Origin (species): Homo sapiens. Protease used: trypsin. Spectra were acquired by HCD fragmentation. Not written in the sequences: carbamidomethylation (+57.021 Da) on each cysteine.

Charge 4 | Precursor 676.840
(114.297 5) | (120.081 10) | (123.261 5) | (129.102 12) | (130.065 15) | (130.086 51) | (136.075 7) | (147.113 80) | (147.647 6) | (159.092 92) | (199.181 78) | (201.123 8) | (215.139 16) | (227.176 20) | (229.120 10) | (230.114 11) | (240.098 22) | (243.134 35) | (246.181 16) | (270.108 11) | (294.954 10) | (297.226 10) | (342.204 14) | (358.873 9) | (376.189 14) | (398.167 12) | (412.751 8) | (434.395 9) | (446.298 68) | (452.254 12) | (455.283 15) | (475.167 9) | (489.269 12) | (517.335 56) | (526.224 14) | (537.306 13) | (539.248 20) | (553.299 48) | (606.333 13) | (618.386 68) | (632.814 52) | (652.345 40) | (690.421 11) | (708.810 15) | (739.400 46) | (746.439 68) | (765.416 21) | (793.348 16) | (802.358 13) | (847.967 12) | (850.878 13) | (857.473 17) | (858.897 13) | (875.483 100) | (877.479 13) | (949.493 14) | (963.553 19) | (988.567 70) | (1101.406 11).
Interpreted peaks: y1+ +K at 147.113, y2+ +V at 246.181, y4+ +SL at 446.298, y5+ +A at 517.335, y6+ +T at 618.386, y7+ +Q at 746.439, y8+ +E at 875.483, y9+ +L at 988.567, b2+ +TQ at 230.114, b13++ at 708.810, y1-H2O+ at 129.102, y1-NH3+ at 130.086, y4-NH3++ at 215.139, y8-H2O+ at 857.473, b4-NH3++ at 240.098, IL-CO internal at 199.181, SL internal at 201.123, IL internal at 227.176, LE internal at 243.134, W immonium at 159.092
Top candidate: TQEHAHSENPSPTWILEQTASLVK at M+1
Confidence: strong, 90%
PTMs: none
Molecular formula: C118H183N33O40
Protein match: Protein YAE1 homolog (YAE1, Q9NRH1)
Observed mass: 2703.331 Da (M+1 peak)